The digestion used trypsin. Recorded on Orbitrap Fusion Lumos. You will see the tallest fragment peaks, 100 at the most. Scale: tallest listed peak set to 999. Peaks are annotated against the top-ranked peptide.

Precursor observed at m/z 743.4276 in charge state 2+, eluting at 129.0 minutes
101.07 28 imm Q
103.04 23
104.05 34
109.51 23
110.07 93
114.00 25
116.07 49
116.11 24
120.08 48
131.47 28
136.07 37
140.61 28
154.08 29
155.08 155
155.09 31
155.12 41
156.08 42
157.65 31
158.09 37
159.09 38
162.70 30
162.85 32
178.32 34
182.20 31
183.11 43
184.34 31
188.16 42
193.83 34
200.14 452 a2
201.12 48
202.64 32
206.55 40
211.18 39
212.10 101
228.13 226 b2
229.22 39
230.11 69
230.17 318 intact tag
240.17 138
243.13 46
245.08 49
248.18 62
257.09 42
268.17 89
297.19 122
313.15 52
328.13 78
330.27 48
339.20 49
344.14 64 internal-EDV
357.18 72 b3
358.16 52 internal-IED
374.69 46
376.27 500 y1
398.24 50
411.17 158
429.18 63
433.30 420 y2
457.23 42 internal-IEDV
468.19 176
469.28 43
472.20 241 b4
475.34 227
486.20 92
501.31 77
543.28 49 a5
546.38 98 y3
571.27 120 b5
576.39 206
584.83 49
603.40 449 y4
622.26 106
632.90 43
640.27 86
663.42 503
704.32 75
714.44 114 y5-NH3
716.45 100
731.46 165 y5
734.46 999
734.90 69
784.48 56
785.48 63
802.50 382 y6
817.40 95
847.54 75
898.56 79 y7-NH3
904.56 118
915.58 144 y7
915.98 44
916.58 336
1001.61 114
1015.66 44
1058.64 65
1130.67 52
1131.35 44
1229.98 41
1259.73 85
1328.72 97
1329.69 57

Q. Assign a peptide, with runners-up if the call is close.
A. NIEDVIAQGIGK[+229.1629], 0.99